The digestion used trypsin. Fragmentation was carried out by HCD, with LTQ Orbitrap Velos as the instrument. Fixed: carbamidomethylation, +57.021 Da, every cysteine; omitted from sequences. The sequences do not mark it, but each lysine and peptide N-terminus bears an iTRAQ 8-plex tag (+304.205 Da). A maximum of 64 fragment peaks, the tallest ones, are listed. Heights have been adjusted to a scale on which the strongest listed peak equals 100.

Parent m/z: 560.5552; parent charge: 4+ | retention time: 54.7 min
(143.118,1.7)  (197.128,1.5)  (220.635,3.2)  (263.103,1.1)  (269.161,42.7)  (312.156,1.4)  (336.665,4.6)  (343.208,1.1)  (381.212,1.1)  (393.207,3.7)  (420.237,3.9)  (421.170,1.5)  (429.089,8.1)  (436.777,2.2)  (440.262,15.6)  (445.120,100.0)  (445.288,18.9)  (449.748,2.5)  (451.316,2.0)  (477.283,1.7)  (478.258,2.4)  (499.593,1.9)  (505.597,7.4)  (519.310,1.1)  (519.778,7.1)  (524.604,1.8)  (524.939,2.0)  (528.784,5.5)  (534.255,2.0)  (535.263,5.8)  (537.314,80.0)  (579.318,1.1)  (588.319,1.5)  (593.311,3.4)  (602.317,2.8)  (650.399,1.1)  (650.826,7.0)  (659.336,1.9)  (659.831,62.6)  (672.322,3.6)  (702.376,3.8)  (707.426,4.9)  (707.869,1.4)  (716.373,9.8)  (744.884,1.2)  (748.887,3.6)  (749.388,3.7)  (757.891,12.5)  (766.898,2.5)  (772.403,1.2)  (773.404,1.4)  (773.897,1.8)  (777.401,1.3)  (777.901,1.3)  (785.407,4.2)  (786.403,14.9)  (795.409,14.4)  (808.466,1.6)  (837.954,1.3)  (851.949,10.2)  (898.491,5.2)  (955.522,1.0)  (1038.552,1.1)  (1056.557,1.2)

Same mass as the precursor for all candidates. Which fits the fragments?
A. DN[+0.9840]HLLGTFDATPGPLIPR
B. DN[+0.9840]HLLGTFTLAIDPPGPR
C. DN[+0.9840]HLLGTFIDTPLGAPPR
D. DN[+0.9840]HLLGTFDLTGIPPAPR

Candidate D. Matched b and y ions: 14 for A, 14 for B, 19 for C and 26 for D.

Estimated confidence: 99%
Marked peaks:
ion	m/z
y4++	220.635
int FD	263.103
y5++	269.161
b3++	336.665
y3+	343.208
b4++	393.207
b1+	420.237
int GTFD	421.170
y4+	440.262
b5++	449.748
b6++	478.258
b7-H2O++	519.778
b7++	528.784
b2+	535.263
y5+	537.314
b8-H2O++	593.311
b8++	602.317
y6+	650.399
b9-H2O++	650.826
b9++	659.831
b3+	672.322
y7+	707.426
b10-NH3++	707.869
b10++	716.373
b11-H2O++	757.891
b11++	766.898
b4+	785.407
b12-H2O++	786.403
b12++	795.409
y8+	808.466
b13++	851.949
b5+	898.491
b6+	955.522
b7-H2O+	1038.552
b7+	1056.557